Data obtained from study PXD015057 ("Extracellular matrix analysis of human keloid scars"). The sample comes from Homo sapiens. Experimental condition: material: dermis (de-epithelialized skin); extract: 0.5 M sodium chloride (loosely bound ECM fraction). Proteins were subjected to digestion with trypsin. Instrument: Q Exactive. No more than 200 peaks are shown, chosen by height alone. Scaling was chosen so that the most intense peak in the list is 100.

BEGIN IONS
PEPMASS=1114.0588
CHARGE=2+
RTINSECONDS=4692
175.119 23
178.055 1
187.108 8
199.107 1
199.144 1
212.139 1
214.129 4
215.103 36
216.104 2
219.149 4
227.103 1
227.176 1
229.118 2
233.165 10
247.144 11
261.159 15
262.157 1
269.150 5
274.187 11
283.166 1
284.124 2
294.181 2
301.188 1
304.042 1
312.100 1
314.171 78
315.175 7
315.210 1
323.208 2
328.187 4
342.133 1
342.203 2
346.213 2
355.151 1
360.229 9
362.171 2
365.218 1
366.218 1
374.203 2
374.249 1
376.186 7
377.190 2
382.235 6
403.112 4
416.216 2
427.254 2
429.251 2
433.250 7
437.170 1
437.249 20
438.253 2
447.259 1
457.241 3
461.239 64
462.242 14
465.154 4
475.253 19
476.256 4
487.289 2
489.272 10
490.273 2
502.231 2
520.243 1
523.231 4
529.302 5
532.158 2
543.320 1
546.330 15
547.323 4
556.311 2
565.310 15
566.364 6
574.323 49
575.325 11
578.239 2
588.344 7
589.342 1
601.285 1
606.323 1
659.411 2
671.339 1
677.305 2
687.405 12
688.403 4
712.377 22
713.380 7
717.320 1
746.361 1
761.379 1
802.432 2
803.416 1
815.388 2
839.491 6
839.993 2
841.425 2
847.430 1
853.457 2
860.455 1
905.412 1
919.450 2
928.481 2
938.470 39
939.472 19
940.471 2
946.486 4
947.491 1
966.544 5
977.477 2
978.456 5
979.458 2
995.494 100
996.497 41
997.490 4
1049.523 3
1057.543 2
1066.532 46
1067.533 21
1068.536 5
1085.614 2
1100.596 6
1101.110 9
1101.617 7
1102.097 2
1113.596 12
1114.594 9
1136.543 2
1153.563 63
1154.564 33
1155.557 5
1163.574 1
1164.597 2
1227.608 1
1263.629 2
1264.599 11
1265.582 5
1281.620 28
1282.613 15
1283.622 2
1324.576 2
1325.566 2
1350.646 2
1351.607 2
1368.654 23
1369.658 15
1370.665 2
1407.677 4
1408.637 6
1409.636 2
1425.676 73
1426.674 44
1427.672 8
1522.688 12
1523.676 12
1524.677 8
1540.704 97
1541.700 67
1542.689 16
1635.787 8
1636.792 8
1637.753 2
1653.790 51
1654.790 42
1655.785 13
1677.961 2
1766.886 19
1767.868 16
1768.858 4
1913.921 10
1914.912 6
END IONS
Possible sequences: {"DVVFLIDGSQSAGPEFQYVR": "99%"}
Calculated monoisotopic mass: 2226.0957 Da; Precursor error: +3.3 ppm; Cleavages seen: 18 of 19; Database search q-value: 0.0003; Protein: Collagen alpha-3(VI) chain (COL6A3, P12111); Species: Homo sapiens; Observed mass: 2226.103 Da
Assigned peaks: 175.119 y1, 187.108 a2, 199.107 internal-PE-28, 199.144 internal-VV, 215.103 b2, 216.104 b2 iso1, 219.149 internal-VF-28, 227.103 internal-PE, 227.176 internal-LI, 229.118 internal-ID, 233.165 internal-FL-28, 247.144 internal-VF, 261.159 internal-FL, 274.187 y2, 284.124 internal-GPE, 314.171 b3, 315.175 b3 iso1, 342.203 internal-LID, 346.213 internal-VVF, 360.229 internal-VFL, 437.249 y3, 438.253 y3 iso1, 461.239 b4, 462.242 b4 iso1, 489.272 internal-FLID, 490.273 internal-FLID iso1, 502.231 internal-PEFQ, 546.330 a5, 556.311 b5-18, 565.310 y4, 574.323 b5, 575.325 b5 iso1, 659.411 a6, 687.405 b6, 688.403 b6 iso1, 712.377 y5, 713.380 y5 iso1, 802.432 b7, 841.425 y6, 928.481 b9-18, 938.470 y7, 939.472 y7 iso1, 940.471 y7 iso2, 946.486 b9, 947.491 b9 iso1, 977.477 y8-18, 995.494 y8, 996.497 y8 iso1, 1066.532 y9, 1067.533 y9 iso1, 1068.536 y9 iso2, 1136.543 y10-17, 1153.563 y10, 1154.564 y10 iso1, 1264.599 y11-17, 1281.620 y11, 1282.613 y11 iso1, 1283.622 y11 iso2, 1350.646 y12-18, 1368.654 y12, 1369.658 y12 iso1, 1370.665 y12 iso2, 1407.677 y13-18, 1408.637 y13-17, 1409.636 y13-17 iso1, 1425.676 y13, 1426.674 y13 iso1, 1427.672 y13 iso2, 1522.688 y14-18, 1540.704 y14, 1541.700 y14 iso1, 1635.787 y15-18, 1636.792 y15-18 iso1, 1653.790 y15, 1654.790 y15 iso1, 1655.785 y15 iso2